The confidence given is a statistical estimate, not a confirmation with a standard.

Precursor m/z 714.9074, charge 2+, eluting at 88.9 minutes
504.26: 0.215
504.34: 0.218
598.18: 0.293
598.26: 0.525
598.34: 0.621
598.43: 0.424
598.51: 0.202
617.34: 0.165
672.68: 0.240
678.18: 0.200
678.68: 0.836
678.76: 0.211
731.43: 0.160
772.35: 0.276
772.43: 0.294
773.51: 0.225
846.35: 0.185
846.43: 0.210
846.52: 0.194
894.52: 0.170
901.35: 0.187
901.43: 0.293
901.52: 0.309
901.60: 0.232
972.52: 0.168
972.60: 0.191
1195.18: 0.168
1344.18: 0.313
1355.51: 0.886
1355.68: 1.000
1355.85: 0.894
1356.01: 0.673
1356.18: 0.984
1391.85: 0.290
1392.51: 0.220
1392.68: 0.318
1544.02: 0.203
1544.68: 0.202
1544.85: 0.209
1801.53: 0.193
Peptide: ELTLAQGVLTLDR
Estimated confidence: 0.75
Lower-ranked matches: none of these - 0.25
Neutral mass: 1427.800 Da
Peaks accounted for: y(4) = 504.34, y(5) = 617.34, y(7) = 773.51, y(8) = 901.52, y(9) = 972.60

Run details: Species in the dataset: Mycoplasmoides genitalium G37 and Mycoplasma mycoides subsp. capri str. GM12. Experimental condition: strain: JCVI-Syn3A; material: membrane-enriched cell fraction; genotype: synthetic minimal genome; medium: SP4 medium with 3 mg/mL maltose; time: stationary phase; extract: trypsin/Lys-C digest, C18 cleanup. Digested with trypsin. Data acquired on LTQ Orbitrap Velos Pro. Expect fragment mass errors of up to 0.5 m/z.